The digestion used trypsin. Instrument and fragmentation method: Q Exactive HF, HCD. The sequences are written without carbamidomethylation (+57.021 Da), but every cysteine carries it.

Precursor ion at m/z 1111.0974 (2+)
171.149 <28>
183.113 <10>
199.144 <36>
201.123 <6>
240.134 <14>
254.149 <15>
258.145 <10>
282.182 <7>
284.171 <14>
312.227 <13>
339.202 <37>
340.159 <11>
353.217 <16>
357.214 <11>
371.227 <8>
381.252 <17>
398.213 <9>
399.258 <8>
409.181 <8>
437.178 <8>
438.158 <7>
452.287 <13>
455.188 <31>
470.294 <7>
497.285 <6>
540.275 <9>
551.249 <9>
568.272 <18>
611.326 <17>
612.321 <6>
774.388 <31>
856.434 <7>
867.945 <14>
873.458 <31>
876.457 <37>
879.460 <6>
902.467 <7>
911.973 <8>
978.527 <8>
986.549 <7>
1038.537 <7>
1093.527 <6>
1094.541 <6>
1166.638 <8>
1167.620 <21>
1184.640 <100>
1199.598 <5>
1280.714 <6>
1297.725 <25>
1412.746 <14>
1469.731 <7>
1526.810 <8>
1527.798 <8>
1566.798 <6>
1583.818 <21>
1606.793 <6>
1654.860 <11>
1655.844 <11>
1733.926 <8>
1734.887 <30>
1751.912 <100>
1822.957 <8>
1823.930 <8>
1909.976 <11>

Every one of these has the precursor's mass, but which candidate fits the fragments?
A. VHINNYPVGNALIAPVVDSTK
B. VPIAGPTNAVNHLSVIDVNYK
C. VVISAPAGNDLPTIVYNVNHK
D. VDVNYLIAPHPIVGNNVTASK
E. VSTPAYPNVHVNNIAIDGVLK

Final answer: C, VVISAPAGNDLPTIVYNVNHK.

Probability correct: 0.99
Labelled peaks: 171.149 -> a2 | 183.113 -> internal IS-H2O | 199.144 -> b2 | 201.123 -> internal IS | 240.134 -> internal APA | 284.171 -> y2 | 312.227 -> b3 | 340.159 -> internal PAGN | 371.227 -> internal VISA | 381.252 -> b4-H2O | 398.213 -> y3 | 399.258 -> b4 | 452.287 -> b5-H2O | 455.188 -> internal PAGND | 470.294 -> b5 | 497.285 -> y4 | 568.272 -> internal PAGNDL | 611.326 -> y5 | 774.388 -> y6 | 856.434 -> y7-NH3 | 867.945 -> y16-NH3(2+) | 873.458 -> y7 | 876.457 -> y16(2+) | 911.973 -> y17(2+) | 986.549 -> y8 | 1166.638 -> y10-H2O | 1167.620 -> y10-NH3 | 1184.640 -> y10 | 1280.714 -> y11-NH3 | 1297.725 -> y11 | 1412.746 -> y12 | 1526.810 -> y13 | 1566.798 -> y14-NH3 | 1583.818 -> y14 | 1654.860 -> y15 | 1733.926 -> y16-H2O | 1734.887 -> y16-NH3 | 1751.912 -> y16 | 1822.957 -> y17 | 1909.976 -> y18